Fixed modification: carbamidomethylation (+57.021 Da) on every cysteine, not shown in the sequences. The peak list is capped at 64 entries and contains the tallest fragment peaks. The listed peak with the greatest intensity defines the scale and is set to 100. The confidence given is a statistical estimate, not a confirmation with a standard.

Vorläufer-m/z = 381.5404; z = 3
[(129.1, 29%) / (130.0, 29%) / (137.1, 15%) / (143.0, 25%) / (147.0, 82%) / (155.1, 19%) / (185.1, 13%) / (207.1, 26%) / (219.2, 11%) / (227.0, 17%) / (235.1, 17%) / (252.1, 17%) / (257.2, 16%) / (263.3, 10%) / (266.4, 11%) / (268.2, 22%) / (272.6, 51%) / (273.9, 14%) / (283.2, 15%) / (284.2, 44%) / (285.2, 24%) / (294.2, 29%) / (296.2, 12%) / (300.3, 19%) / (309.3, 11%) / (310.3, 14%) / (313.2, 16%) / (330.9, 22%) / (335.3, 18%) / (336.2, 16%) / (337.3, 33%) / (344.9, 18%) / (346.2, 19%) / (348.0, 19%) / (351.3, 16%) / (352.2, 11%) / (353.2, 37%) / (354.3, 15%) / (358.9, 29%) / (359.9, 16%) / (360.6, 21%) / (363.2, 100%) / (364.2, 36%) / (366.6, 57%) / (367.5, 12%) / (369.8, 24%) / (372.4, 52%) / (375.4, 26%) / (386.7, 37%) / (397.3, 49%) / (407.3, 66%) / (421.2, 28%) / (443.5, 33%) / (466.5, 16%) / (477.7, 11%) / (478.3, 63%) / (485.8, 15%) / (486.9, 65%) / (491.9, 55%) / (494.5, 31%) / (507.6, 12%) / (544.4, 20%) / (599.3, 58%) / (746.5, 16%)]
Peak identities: [(155.1, "y1"), (284.2, "y2"), (397.3, "y3"), (544.4, "y4"), (272.6, "y4++"), (337.3, "b3"), (599.3, "b5"), (300.3, "b5++"), (137.1, "y1-H2O")]
Peptide: K[+8.0142]AEFDFIEK[+8.0142]
Reliability: highly likely
Precursor error: +0.3 ppm; Explained intensity: 17%; Cleavages seen: 5 of 8; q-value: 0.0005; Source protein: GMP reductase (guaC, A6QGN9); Protein's organism: Staphylococcus aureus

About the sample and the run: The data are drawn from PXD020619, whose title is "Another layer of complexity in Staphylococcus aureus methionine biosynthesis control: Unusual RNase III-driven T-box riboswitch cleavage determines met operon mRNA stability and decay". Species: Staphylococcus aureus subsp. aureus str. Newman. The protein sample was treated with trypsin for digestion. Fragmentation used: CID. MS2 resolution: low (0.5 m/z tolerance).